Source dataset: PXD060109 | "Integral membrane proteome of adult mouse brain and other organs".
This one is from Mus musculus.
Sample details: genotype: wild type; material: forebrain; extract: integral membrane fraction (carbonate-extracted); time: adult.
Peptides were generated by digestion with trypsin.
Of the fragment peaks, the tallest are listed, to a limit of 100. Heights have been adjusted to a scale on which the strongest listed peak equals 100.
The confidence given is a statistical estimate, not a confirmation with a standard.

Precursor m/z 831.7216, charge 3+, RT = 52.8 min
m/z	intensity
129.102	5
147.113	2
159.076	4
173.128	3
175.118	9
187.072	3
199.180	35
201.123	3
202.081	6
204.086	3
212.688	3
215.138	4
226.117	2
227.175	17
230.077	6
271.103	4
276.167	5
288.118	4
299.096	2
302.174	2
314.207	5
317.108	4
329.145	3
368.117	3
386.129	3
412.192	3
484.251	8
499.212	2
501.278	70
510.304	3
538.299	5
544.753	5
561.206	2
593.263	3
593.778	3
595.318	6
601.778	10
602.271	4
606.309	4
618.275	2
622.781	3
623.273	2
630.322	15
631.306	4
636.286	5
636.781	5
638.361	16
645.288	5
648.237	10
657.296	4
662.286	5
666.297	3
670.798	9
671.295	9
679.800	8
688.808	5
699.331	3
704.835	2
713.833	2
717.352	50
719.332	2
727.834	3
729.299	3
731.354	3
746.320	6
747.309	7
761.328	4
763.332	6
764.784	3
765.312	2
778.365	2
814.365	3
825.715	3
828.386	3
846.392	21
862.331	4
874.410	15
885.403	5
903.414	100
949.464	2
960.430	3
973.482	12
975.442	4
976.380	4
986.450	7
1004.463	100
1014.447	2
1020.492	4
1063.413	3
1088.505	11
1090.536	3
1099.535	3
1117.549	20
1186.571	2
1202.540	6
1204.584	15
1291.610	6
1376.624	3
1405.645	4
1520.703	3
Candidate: IISSHGC[Trioxidation]KVDNSSLTGESEPQTR 0.70; alternatively something unlisted 0.30
Measured neutral mass: 2492.143 Da
Fragment matches:
  159.076 internal TG
  173.128 internal IS-CO
  175.118 y1
  187.072 internal GE
  199.180 a2
  201.123 internal IS
  202.081 internal NS
  215.138 internal LT
  226.117 internal PQ
  227.175 b2
  230.077 internal DN
  276.167 y2
  288.118 internal TGE
  299.096 internal DNS-H2O
  314.207 b3
  317.108 internal DNS
  329.145 internal VDN
  484.251 y4-NH3
  501.278 y4
  510.304 a5
  538.299 b5
  544.753 b10 2+
  593.263 b11-NH3 2+
  595.318 b6
  601.778 b11 2+
  630.322 y5
  636.286 b12-H2O 2+
  636.781 b12-NH3 2+
  645.288 b12 2+
  679.800 b13-H2O 2+
  688.808 b13 2+
  699.331 y6-H2O
  717.352 y6
  746.320 b7
  825.715 precursor-H2O 3+
  828.386 y7-H2O
  846.392 y7
  874.410 b8
  885.403 y8-H2O
  903.414 y8
  973.482 b9
  986.450 y9-H2O
  1004.463 y9
  1088.505 b10
  1099.535 y10-H2O
  1117.549 y10
  1186.571 y11-H2O
  1202.540 b11
  1204.584 y11
  1291.610 y12
  1376.624 b13
  1405.645 y13